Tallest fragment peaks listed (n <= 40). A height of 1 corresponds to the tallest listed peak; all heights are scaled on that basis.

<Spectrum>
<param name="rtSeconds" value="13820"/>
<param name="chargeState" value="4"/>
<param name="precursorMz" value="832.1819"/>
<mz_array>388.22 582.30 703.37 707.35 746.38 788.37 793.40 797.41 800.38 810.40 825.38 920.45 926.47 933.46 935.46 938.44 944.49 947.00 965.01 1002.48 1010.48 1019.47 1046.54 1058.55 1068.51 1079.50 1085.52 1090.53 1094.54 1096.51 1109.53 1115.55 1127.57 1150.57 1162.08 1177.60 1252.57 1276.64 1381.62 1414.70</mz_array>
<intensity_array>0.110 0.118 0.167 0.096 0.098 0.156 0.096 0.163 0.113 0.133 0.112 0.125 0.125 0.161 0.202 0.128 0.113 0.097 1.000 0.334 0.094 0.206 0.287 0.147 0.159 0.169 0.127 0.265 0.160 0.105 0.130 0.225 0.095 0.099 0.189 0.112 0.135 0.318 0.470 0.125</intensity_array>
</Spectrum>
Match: IVHDKFGIVEGLMTTVHAM(ox)TANQLTVDGPSK (50%); IVHDKFGIVEGLM(ox)TTVHAMTANQLTVDGPSK (10%)
These differ only in where the modification sits.
Peak labels (first sequence):
m/z 1090.53: b20-NH3++
m/z 935.46: y18-NH3++
m/z 703.37: y7
m/z 1094.54: y21++
m/z 1058.55: y10
m/z 1085.52: y21-H2O++
m/z 944.49: y9
m/z 388.22: y4
m/z 1150.57: y22-NH3++
m/z 793.40: y15++

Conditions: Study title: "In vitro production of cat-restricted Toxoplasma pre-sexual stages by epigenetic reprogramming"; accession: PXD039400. Species listed for the study: Homo sapiens and Toxoplasma gondii RH. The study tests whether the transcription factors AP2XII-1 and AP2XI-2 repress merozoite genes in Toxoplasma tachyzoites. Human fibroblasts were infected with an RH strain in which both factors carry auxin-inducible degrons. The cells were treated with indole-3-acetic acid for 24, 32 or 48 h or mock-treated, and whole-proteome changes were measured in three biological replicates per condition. The sample: strain: RH AP2XII-1 mAID / AP2XI-2 mAID; material: infected human foreskin fibroblast cells; genotype: AP2XII-1 and AP2XI-2 conditional double knockdown (auxin-inducible degron); treatment: indole-3-acetic acid (AP2 depletion); time: 48 h; medium: DMEM with 10% fetal bovine serum. The protease here was trypsin. Acquisition instrument: Q Exactive HF.